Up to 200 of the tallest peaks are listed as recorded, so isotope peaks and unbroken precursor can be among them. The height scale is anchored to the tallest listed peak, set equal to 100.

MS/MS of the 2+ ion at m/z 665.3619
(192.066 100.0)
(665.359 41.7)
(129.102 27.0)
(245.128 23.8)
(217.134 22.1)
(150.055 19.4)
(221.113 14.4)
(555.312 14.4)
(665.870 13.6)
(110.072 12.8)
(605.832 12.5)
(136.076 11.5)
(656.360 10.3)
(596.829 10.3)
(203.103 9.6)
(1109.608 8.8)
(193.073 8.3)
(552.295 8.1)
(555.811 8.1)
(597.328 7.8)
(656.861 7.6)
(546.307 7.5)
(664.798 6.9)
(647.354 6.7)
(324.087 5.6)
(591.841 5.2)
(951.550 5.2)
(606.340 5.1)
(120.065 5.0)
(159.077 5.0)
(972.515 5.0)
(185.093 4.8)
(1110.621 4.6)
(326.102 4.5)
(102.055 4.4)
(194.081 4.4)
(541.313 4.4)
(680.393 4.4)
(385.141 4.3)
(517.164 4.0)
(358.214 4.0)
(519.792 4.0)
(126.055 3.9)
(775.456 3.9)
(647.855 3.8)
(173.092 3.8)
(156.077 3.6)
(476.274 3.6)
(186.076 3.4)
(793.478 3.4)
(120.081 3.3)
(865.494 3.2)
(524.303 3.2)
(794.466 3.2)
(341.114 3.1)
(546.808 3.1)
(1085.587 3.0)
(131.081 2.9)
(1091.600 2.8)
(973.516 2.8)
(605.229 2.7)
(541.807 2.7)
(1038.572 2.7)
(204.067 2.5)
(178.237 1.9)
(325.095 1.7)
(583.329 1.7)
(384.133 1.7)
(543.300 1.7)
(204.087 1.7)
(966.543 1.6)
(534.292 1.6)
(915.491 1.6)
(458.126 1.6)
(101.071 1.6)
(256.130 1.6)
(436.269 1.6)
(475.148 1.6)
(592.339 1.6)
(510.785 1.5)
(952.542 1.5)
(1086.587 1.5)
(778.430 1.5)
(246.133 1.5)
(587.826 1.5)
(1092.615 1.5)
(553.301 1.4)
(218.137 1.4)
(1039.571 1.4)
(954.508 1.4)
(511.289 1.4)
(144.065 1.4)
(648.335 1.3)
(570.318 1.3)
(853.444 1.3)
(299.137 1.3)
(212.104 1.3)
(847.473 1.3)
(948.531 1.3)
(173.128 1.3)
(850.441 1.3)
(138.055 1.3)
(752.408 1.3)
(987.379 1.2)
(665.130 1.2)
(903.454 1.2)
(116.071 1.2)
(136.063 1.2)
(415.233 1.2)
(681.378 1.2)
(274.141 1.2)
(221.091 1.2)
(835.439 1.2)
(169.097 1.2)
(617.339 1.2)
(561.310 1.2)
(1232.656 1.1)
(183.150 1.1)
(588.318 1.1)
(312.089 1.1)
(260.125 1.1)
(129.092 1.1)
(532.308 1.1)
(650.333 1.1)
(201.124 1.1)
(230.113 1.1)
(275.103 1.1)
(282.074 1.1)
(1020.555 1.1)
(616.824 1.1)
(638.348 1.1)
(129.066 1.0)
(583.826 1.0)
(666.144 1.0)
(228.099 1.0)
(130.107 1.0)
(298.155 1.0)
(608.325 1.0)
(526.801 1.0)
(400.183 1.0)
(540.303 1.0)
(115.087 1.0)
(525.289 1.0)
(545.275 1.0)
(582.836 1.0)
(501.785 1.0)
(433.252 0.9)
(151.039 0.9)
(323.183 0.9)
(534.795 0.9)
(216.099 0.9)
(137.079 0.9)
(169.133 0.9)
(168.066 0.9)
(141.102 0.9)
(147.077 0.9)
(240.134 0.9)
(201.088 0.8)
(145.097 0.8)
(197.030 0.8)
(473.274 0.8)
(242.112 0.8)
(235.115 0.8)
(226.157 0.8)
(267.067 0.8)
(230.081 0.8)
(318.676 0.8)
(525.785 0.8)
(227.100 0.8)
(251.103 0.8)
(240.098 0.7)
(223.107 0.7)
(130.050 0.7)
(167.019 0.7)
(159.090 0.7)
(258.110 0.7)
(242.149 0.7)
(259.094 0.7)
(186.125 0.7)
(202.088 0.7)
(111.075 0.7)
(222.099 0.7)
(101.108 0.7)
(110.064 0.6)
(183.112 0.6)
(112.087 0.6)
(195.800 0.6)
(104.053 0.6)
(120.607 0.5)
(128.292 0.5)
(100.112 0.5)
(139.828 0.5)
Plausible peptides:
  PFLGHKISASATT, 99%
PTMs: none; Chemical formula: C60H96N16O18; Share of listed intensity explained: 47%
Fragment ions:
* 101.11 = immonium K
* 102.06 = y1-H2O
* 110.07 = immonium H
* 111.08 = immonium H M+1
* 120.07 = y1
* 120.08 = immonium F
* 131.08 = int. SA-CO
* 145.10 = int. AT-CO
* 159.08 = int. SA
* 173.09 = int. AT
* 173.13 = int. IS-CO
* 183.11 = int. IS-H2O
* 201.12 = int. IS
* 203.10 = y2-H2O
* 212.10 = int. ASA-H2O
* 217.13 = a2
* 218.14 = a2 M+1
* 221.11 = y2
* 230.11 = int. ASA
* 242.11 = int. SAT-H2O
* 245.13 = b2
* 246.13 = b2 M+1
* 260.13 = int. SAT
* 274.14 = y3-H2O
* 323.18 = int. GHK
* 358.21 = b3
* 415.23 = b4
* 436.27 = int. LGHK
* 476.27 = b9^2
* 510.79 = b10-H2O^2
* 511.29 = b10-H2O^2 M+1
* 519.79 = b10^2
* 543.30 = y11^2
* 546.31 = b11-H2O^2
* 546.81 = b11-H2O^2 M+1
* 552.30 = b5
* 553.30 = b5 M+1
* 555.31 = b11^2
* 555.81 = b11^2 M+1
* 596.83 = b12-H2O^2
* 597.33 = b12-H2O^2 M+1
* 605.83 = b12^2
* 606.34 = b12^2 M+1
* 608.33 = y12-NH3^2
* 650.33 = y7
* 656.36 = precursor-H2O^2
* 656.86 = precursor-H2O^2 M+1
* 665.36 = precursor^2
* 680.39 = b6
* 775.46 = b7-H2O
* 778.43 = y8
* 793.48 = b7
* 915.49 = y9
* 951.55 = b9
* 954.51 = y10-H2O
* 972.52 = y10
* 973.52 = y10 M+1
* 1020.56 = b10-H2O
* 1038.57 = b10
* 1039.57 = b10 M+1
* 1085.59 = y11
* 1086.59 = y11 M+1
* 1091.60 = b11-H2O
* 1109.61 = b11
* 1232.66 = y12

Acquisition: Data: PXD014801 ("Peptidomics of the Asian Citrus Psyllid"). The sample material stems from Diaphorina citri. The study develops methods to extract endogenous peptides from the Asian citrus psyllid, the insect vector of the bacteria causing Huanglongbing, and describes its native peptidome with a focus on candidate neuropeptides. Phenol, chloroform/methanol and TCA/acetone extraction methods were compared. The experiment did not involve protease digestion of the sample. The peptides were measured on Orbitrap Fusion Lumos.